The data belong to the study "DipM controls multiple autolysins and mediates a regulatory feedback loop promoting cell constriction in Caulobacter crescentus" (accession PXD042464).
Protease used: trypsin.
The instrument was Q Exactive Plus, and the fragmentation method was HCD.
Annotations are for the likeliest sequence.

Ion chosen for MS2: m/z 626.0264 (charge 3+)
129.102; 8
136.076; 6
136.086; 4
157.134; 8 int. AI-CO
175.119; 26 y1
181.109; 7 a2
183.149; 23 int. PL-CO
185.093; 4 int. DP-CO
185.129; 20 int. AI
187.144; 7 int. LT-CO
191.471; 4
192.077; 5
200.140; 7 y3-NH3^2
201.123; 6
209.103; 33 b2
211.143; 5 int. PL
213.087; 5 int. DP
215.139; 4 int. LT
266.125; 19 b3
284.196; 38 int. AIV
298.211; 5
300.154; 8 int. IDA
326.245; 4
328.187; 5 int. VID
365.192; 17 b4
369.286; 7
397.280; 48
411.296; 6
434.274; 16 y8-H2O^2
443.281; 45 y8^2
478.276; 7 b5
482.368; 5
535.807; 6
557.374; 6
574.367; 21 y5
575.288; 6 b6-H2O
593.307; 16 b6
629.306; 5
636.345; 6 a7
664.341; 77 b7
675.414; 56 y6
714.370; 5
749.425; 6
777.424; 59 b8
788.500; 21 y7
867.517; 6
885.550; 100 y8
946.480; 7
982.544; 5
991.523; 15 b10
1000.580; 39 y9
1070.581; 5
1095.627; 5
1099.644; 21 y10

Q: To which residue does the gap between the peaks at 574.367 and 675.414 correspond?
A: Observed difference: 101.047. Matching residue: threonine (T). Residue mass: 101.048.

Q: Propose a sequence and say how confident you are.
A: AHGVIDAIVDPLTSALKR
Conf.: confident

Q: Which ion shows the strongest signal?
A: The identity of the m/z 885.550 peak is y8: the last 8 residues (PLTSALKR), charge 1+.

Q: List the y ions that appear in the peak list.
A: y1, y5, y6, y7, y8, y9 and y10.

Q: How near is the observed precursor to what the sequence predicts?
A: With a calculated m/z of 626.0265, the error comes to -0.2 ppm.

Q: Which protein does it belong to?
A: Arginine biosynthesis bifunctional protein ArgJ (argJ, A0A0H3CE38), residues 23 to 40.